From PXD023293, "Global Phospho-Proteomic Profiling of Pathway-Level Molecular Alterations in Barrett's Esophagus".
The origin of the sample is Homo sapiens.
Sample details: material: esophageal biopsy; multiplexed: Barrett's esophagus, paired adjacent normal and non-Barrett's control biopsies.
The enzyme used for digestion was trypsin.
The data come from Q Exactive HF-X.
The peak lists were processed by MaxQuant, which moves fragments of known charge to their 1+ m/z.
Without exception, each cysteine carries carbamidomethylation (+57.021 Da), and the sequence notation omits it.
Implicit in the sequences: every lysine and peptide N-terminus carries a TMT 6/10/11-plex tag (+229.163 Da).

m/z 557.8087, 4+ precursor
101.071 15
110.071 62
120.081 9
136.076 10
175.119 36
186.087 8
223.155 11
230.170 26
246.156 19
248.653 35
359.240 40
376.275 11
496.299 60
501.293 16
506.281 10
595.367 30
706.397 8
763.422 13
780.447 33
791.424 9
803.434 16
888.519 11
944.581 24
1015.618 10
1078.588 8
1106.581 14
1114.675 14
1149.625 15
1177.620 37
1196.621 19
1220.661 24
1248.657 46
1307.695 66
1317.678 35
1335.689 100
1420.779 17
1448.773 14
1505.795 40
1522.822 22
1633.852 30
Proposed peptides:
  FEERPFAAASIGQVHLAR 99%
Elemental formula: C98[13C]4H159N28[15N]O27
Precursor mass error: -0.4 ppm
Matched intensity: 84%
Cleavages seen: 13 of 17
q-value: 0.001
Measured neutral mass: 2227.206 Da
Order not fixed by the main ion series: F1-E2, E3-R4, P5-A7
Peaks accounted for:
1335.69  b10
1307.70  a10
110.07  imm. H
496.30  y4
1248.66  b9
359.24  y3
1505.80  b12
1177.62  b8
175.12  y1
248.65  y4²⁺
1317.68  b10-H2O
780.45  y7
1633.85  b13
595.37  y5
230.17  cleaved tag
1220.66  a9
246.16  y2
1420.78  y14-NH3
1149.63  a8
101.07  imm. Q
1106.58  b7
1448.77  b11
763.42  y7-NH3
506.28  b2
120.08  imm. F
791.42  b4
1078.59  a7
186.09  int(GQ)
706.40  y6-NH3